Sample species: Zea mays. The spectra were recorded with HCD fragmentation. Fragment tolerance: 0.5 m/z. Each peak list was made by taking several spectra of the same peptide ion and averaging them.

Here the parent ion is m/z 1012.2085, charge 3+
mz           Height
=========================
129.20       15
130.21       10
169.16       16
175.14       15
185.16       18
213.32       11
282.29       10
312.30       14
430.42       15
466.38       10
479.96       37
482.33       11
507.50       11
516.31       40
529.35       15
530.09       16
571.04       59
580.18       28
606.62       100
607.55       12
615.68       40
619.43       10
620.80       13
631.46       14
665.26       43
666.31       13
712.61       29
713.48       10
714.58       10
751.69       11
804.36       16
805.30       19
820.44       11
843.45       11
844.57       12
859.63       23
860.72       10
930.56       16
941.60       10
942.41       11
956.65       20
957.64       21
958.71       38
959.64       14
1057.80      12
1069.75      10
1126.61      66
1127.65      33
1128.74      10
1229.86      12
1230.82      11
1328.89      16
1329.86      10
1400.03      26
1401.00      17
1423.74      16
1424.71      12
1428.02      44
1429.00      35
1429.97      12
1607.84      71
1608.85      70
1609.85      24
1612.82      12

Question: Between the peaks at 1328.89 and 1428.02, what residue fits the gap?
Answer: The residue mass of valine (V) is 99.07, which matches the gap of 99.13.

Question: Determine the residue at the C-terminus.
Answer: Arginine, written R.

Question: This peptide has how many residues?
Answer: A total of 30 residues.

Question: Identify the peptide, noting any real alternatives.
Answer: {"RIPVGPPAAVVTAVVPSPAEPVSPDDGFHR": "confident, 99%"}

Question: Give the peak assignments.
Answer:
a1 129.20
y1 175.14
y2 312.30
b9^2 430.42
b4 466.38
b10^2 479.96
y4 516.31
b11^2 529.35
b12^2 580.18
b13^2 615.68
y5 631.46
b14^2 665.26
y13^2 712.61
b15^2 714.58
y15^2 804.36
y7 843.45
b9 859.63
b9 13C 860.72
y8 930.56
b10-NH3 941.60
b10 958.71
b10 13C 959.64
b11 1057.80
y10 1126.61
y10 13C 1127.65
b13 1229.86
b13 13C 1230.82
b14 1328.89
b14 13C 1329.86
y13 1423.74
y13 13C 1424.71
b15 1428.02
b15 13C 1429.00
y15 1607.84
y15 13C 1608.85

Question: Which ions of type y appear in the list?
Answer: y1, y2, y4, y5, y7, y8, y10, y13 and y15.

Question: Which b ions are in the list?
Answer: b4, b9, b10, b11, b12, b13, b14 and b15.

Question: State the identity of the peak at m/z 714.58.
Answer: Peak at m/z 714.58, assigned b15^2: the first 15 residues (RIPVGPPAAVVTAVV), charge 2+.